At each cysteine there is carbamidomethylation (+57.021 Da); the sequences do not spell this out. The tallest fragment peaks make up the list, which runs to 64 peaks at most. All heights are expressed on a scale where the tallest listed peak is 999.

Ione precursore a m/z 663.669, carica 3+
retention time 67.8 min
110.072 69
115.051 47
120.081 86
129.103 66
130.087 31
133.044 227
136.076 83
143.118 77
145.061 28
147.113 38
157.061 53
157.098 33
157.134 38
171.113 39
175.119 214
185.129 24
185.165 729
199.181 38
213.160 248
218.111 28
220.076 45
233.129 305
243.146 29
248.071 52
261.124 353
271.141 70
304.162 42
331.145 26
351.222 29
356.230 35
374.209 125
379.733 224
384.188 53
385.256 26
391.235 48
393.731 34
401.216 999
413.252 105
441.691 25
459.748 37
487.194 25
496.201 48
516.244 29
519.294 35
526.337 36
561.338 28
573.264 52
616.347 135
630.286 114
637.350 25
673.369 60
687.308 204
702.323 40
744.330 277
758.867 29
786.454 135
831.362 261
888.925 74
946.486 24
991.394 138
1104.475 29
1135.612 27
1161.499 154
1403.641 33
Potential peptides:
#1 VLPYLK(gg)GICSGGGGDPER | 99%
Mods: a diglycine remnant of ubiquitin on K6
Elemental formula: C85H137N25O28S
Theoretical neutral mass: 1987.9786 Da
Bonds covered: 15 of 17
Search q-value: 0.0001
Protein: Tumor necrosis factor receptor superfamily member 10B (TNFRSF10B, O14763)
Precursor neutral mass: 1987.985 Da
Fragment assignments: 175.119 is y1, 304.162 is y2, 401.216 is y3, 516.244 is y4, 573.264 is y5, 630.286 is y6, 687.308 is y7, 744.330 is y8, 831.362 is y9, 991.394 is y10, 496.201 is y10^2+, 1104.475 is y11, 1161.499 is y12, 1403.641 is y13, 702.323 is y13^2+, 758.867 is y14^2+, 888.925 is y16^2+, 213.160 is b2, 384.188 is y3-NH3, 487.194 is y10-H2O^2+, 185.165 is a2, 115.051 is GG internal, 143.118 is GI-CO internal, 145.061 is SG internal, 171.113 is GI internal, 220.076 is CS-CO internal, 233.129 is PY-CO internal, 248.071 is CS internal, 261.124 is PY internal, 331.145 is GIC internal, 356.230 is LK(gg) internal, 374.209 is LPY internal, 413.252 is LK(gg)G internal, 519.294 is YLK(gg) internal, 526.337 is LK(gg)GI internal, 616.347 is PYLK(gg) internal, 673.369 is PYLK(gg)G internal, 786.454 is PYLK(gg)GI internal, 133.044 is immonium C(cam), 136.076 is immonium Y

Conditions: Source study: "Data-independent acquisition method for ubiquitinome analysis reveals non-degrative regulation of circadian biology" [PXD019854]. The material is from Homo sapiens. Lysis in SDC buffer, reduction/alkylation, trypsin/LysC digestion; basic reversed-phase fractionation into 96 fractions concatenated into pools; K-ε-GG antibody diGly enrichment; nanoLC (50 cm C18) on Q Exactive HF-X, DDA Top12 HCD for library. Proteins were digested with trypsin. These are HCD spectra.